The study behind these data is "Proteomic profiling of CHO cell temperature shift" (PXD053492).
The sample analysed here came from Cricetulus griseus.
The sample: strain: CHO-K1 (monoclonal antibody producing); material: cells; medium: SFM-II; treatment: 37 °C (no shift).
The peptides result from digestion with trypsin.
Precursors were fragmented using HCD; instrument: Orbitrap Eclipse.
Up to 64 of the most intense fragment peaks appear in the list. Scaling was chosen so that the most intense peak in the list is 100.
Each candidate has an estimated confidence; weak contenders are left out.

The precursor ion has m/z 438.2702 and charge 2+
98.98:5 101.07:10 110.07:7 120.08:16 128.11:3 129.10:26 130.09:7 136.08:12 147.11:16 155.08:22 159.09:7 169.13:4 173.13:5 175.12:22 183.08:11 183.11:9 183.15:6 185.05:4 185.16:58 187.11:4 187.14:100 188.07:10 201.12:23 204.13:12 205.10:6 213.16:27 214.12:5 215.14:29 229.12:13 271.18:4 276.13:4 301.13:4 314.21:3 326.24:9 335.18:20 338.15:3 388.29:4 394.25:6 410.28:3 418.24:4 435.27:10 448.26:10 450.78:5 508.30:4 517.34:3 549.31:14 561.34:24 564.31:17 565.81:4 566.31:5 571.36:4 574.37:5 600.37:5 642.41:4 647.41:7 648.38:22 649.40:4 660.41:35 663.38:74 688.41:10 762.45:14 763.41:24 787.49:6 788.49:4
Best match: IVVEFLR 99%
Elemental formula: C42H70N10O10
Precursor error: -2.0 ppm
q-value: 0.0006
Measured neutral mass: 874.526 Da
Fragment matches:
175.12  y1 +R
435.27  y3 +FL
564.31  y4 +E
663.38  y5 +V
762.45  y6 +V
213.16  b2 +IV
271.18  y2-NH3
418.24  y3-NH3
185.16  a2
120.08  immonium F